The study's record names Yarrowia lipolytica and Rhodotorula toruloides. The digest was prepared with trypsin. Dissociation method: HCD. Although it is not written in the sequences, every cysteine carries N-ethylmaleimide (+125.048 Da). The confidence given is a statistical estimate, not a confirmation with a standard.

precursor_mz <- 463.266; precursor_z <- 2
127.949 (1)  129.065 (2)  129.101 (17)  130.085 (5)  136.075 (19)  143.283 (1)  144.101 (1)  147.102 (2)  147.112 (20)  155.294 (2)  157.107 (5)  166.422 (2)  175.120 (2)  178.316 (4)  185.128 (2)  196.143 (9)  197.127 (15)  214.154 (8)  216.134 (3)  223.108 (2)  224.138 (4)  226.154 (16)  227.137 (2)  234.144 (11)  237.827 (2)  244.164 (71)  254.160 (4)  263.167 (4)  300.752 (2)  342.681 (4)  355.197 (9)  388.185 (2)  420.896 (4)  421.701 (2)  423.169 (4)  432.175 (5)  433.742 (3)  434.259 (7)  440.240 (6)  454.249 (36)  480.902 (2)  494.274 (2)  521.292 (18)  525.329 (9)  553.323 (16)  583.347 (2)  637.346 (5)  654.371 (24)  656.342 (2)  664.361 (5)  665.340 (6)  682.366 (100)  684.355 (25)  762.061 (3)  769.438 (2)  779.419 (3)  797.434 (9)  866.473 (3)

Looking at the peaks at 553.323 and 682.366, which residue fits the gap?
Here the gap is 129.043, a match for glutamate (E) with its residue mass of 129.043.

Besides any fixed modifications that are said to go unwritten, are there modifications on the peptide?
Negative.

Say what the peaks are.
129.101 y1-H2O, 130.085 y1-NH3, 147.112 y1, 226.154 y2-H2O, 227.137 y2-NH3, 244.164 y2, 254.160 b2, 355.197 y3-H2O, 440.240 b3, 525.329 a4, 553.323 b4, 654.371 a5, 664.361 b5-H2O, 665.340 b5-NH3, 682.366 b5, 779.419 b6

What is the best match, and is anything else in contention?
RPWIEPK
ID confidence: confident, 99%

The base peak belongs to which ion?
The ion b5 gives the peak at m/z 682.366; it corresponds to the first 5 residues (RPWIE), charge 1+.

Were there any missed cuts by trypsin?
No missed sites.

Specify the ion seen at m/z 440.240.
The ion at m/z 440.240 is b3, corresponding to the first 3 residues (RPW), charge 1+.